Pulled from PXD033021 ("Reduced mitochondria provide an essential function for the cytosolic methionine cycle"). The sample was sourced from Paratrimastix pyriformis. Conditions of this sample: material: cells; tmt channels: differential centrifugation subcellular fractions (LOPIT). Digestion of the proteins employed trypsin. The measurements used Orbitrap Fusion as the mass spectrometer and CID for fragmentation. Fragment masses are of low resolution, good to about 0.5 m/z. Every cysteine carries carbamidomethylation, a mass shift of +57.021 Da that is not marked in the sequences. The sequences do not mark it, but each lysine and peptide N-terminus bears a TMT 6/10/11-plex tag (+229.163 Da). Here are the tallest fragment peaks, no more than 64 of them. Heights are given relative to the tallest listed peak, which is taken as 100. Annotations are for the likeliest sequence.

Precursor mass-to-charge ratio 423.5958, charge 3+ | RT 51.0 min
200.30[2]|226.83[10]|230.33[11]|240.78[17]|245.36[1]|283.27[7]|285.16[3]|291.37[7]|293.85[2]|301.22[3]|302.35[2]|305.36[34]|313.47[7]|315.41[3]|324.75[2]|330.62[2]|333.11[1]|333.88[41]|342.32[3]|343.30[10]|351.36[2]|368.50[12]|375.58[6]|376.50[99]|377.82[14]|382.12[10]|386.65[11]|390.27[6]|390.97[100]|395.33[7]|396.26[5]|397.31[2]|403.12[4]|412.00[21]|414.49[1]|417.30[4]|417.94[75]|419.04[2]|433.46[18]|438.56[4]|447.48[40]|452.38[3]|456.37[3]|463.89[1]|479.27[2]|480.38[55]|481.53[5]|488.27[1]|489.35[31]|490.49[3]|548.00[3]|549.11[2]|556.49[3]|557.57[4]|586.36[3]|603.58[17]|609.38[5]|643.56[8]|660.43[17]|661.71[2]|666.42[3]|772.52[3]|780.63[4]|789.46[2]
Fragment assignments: 376.50 -> y1+ +K | 489.35 -> y2+ +L | 603.58 -> y3+ +N | 660.43 -> y4+ +G | 395.33 -> y5++ +E | 343.30 -> b1+ +I | 480.38 -> b2+ +H | 240.78 -> b2++ | 609.38 -> b3+ +E | 305.36 -> b3++ | 666.42 -> b4+ +G | 333.88 -> b4++ | 780.63 -> b5+ +N | 390.97 -> b5++ | 447.48 -> b6++ +L | 452.38 -> a2+ | 382.12 -> b5-H2O++ or b5-NH3++ | 417.94 -> precursor-H2O+++ | 481.53 -> b2+ M+1 | 490.49 -> y2+ M+1
Matches:
* IHEGNLK [near certain]
Modified residues: only the fixed ones
Elemental formula: C51[13C]8H99N13[15N]2O15
Calculated mass: 1267.7654 Da
Error: +0.1 ppm
Matched intensity: 73%
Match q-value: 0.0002
Measured neutral mass: 1267.766 Da
Residues whose order the peaks leave open: none